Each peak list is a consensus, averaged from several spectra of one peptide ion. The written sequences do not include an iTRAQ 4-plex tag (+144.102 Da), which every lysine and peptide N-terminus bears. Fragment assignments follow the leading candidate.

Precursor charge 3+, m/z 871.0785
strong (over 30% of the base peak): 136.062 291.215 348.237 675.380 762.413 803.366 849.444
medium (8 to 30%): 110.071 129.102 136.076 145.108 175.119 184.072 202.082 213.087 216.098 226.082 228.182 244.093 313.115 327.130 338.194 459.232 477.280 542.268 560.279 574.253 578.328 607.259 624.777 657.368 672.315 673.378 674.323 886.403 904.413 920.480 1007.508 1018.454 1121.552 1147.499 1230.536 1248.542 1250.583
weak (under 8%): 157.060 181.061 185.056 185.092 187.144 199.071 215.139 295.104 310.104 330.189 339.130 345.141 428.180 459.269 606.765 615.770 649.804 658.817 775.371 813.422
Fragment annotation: 291.215 y1 | 348.237 y2 | 477.280 y3 | 578.328 y4 | 675.380 y5 | 338.194 y5^2+ | 762.413 y6 | 849.444 y7 | 920.480 y8 | 1007.508 y9 | 1121.552 y10 | 330.189 b2 | 459.232 b3 | 560.279 b4 | 674.323 b5 | 803.366 b6 | 904.413 b7 | 1018.454 b8 | 1147.499 b9 | 1248.542 b10 | 459.269 y3-H2O | 657.368 y5-H2O | 542.268 b4-H2O | 886.403 b7-H2O | 1230.536 b10-H2O | 775.371 a6 | 184.072 internal NS-H2O | 185.092 internal SP | 187.144 internal TI-CO | 202.082 internal NS | 215.139 internal TI | 216.098 internal TN | 226.082 internal NE-H2O | 244.093 internal NE | 327.130 internal NET-H2O | 345.141 internal NET | 145.108 tag ion
Proposed peptide: ANETNETNETIENSASSPTEGK 0.99
Modifications: only the fixed ones | Elemental formula: C99[13C]6H171N29[15N]2O46 | Calculated mass: 2610.2136 Da | Explained intensity: 73% | Bonds covered: 19 of 21 | Order taken from the database: A1-N2, I11-E12

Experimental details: The sample was sourced from Plasmodium falciparum. The method of fragmentation was HCD.